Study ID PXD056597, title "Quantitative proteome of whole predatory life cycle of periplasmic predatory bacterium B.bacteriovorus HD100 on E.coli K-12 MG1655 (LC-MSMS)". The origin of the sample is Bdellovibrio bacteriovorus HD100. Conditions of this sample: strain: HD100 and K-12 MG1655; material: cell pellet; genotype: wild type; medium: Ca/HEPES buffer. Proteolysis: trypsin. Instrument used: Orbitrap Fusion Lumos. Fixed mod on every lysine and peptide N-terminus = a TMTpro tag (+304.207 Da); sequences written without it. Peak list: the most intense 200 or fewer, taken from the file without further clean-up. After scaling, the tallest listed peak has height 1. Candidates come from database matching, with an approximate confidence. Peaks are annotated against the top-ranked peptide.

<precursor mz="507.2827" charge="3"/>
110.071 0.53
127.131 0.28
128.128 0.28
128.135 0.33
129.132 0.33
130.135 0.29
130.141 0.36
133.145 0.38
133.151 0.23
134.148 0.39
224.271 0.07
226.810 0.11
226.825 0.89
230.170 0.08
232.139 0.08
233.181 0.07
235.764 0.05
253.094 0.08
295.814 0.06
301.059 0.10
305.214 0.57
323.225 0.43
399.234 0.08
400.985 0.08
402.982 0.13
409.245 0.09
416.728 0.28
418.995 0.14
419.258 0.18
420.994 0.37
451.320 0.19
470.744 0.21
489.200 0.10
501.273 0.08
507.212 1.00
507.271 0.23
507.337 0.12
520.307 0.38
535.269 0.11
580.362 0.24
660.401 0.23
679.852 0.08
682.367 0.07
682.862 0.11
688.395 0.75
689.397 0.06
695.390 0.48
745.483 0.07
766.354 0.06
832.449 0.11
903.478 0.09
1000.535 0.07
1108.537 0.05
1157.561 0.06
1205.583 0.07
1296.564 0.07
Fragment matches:
451.320	y1
580.362	y2
695.390	y3
832.449	y4
416.728	y4(2+)
903.478	y5
1000.535	y6
419.258	b1
520.307	b2
688.395	b4
470.744	b6(2+)
535.269	b7(2+)
660.401	a4
253.094	int HD
110.071	immonium H
305.214	whole tag
127.131	tag reporter
128.128	tag reporter
128.135	tag reporter
129.132	tag reporter
130.135	tag reporter
130.141	tag reporter
133.145	tag reporter
133.151	tag reporter
134.148	tag reporter
689.397	b4+i
Proposed sequence: NTPAHDEK, almost certain, 99%
Mods: only the fixed ones | Chemical formula: C53[13C]14H108N14[15N]4O21 | Precursor error: -1.6 ppm | Matched intensity: 60% | Source protein: tRNA-specific adenosine deaminase (tadA, Q6MR63) | Protein positions: 2-9 | Organism: Bdellovibrio bacteriovorus | Precursor neutral mass: 1518.826 Da